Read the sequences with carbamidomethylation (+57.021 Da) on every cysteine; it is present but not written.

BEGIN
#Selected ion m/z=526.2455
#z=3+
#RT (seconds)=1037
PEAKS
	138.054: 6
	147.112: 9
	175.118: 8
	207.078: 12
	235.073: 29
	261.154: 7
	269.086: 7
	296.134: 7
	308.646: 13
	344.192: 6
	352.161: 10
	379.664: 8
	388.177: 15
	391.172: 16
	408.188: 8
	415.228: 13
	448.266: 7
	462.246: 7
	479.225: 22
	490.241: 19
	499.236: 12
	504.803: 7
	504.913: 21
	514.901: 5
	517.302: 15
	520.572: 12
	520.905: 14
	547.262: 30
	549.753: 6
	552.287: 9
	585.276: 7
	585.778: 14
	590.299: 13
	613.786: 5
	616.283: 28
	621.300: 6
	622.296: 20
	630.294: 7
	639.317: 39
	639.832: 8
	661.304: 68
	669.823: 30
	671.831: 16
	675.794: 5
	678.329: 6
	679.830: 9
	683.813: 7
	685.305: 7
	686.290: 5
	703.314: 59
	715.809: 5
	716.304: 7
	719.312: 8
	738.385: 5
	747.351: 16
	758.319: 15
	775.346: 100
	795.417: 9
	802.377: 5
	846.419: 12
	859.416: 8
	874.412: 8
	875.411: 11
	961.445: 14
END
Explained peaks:
775.346 → b7
661.304 → b6
703.314 → y6
639.317 → y6-CH4SO
547.262 → b5
235.073 → int. AM[+31.9898]
616.283 → y5
479.225 → y4
504.913 → parent-CH4SO^3
490.241 → b4
747.351 → a7
391.172 → b3
758.319 → b7-NH3
388.177 → b7^2
961.445 → b9
520.905 → parent-NH3^3+i
308.646 → y5^2
415.228 → y4-CH4SO
846.419 → a8
520.572 → parent-NH3^3
207.078 → int. AM[+31.9898]-CO
352.161 → y6^2
552.287 → y5-CH4SO
147.112 → y1
874.412 → b8
408.188 → y3
379.664 → b7-NH3^2
261.154 → y2
462.246 → a4
585.276 → b11^2
296.134 → int. SHA
685.305 → y6-H2O
344.192 → y3-CH4SO
549.753 → b10^2
738.385 → y7-CH4SO
802.377 → y7
715.809 → b13^2
686.290 → y6-NH3
Leading candidate: RAM[+31.9898]VGNNVSHAM[+15.9949]NK
Probability: 85%
Lower-ranked matches: anything else (confidence 15%)
Elemental formula: C61H105N23O22S2
Monoisotopic mass: 1575.7246 Da
Precursor mass error: -6.3 ppm
Bond coverage: 11 of 13
Organism: Flavobacterium johnsoniae

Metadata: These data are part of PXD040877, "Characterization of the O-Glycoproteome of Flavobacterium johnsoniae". Organism of origin: Flavobacterium johnsoniae UW101. Recorded for this sample: strain: UW101; material: soluble fraction; extract: SDS-PAGE gel bands, trypsin digest. Proteolysis: trypsin. The data come from Orbitrap Fusion Lumos.